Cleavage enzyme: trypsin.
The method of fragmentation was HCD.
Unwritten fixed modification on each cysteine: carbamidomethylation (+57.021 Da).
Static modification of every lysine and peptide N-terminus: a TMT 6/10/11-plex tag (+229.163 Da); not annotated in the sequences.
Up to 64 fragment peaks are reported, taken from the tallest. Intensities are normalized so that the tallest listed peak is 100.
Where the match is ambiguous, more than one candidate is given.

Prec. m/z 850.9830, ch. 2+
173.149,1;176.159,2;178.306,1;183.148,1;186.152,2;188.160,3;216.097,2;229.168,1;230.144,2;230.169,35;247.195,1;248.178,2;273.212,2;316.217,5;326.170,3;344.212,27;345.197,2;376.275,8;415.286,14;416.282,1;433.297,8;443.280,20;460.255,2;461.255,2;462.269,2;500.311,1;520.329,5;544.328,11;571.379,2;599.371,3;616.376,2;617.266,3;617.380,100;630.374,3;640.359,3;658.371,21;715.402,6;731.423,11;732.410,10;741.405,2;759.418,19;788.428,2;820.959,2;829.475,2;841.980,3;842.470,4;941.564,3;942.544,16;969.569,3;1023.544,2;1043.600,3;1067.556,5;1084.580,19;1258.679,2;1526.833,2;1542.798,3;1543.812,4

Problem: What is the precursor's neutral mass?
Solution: From (m/z − 1.00728) × 2 we get 1699.951 Da.

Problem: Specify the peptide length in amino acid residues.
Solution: It contains 12 residues.

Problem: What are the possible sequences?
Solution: NVTNTPIDPSGK
Confidence: 99%

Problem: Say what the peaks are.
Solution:
376.275,y1+
433.297,y2+
520.329,y3+
617.380,y4+
732.410,y5+
942.544,y7+
1043.600,y8+
1258.679,y10+
344.212,b1+
443.280,b2+
544.328,b3+
658.371,b4+
759.418,b5+
1084.580,b8+
599.371,y4-H2O+
640.359,b4-H2O+
741.405,b5-H2O+
1067.556,b8-NH3+
316.217,a1+
415.286,a2+
630.374,a4+
731.423,a5+
841.980,precursor-H2O++
842.470,precursor-NH3++
216.097,int(TN)
326.170,int(PID)
230.169,whole tag